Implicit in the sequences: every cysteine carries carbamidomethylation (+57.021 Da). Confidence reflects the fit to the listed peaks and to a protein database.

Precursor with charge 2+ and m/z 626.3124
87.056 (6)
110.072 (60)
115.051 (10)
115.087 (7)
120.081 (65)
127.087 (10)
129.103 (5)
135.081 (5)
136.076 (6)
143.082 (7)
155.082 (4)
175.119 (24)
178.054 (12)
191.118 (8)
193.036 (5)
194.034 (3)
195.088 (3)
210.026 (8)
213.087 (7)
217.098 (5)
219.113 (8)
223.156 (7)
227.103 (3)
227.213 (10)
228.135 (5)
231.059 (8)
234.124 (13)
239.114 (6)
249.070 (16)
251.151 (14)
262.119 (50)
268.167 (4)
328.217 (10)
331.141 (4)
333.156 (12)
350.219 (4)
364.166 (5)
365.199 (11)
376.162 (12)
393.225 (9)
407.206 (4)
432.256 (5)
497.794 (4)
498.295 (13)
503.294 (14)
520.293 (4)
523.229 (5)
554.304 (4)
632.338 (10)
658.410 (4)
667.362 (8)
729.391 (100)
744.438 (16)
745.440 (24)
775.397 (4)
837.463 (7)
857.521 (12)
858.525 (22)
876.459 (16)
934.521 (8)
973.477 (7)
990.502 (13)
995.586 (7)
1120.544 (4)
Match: [Carbamyl]-AFNFPEASAVR - leaning
What each peak is: y1 +R at 175.119; y4 +SAV at 432.256; y5 +A at 503.294; y6 +E at 632.338; y7 +P at 729.391; y7++ at 365.199; y8 +F at 876.459; y9 +N at 990.502; b1 +[Carbamyl]-A at 115.051; b2 +F at 262.119; b3 +N at 376.162; b4 +F at 523.229; y9-NH3 at 973.477; y10-NH3 at 1120.544; a1 at 87.056; a2 at 234.124; PE internal at 227.103; F immonium at 120.081

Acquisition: The sample originates from Candidatus Nitrospira inopinata. Proteomics of the comammox bacterium Nitrospira inopinata grown on guanidine or ammonium as sole substrate. The design compares protein expression between the two substrate treatments, with replicate cultures. Digest: trypsin. Fragmentation by HCD; spectra measured on Q Exactive HF.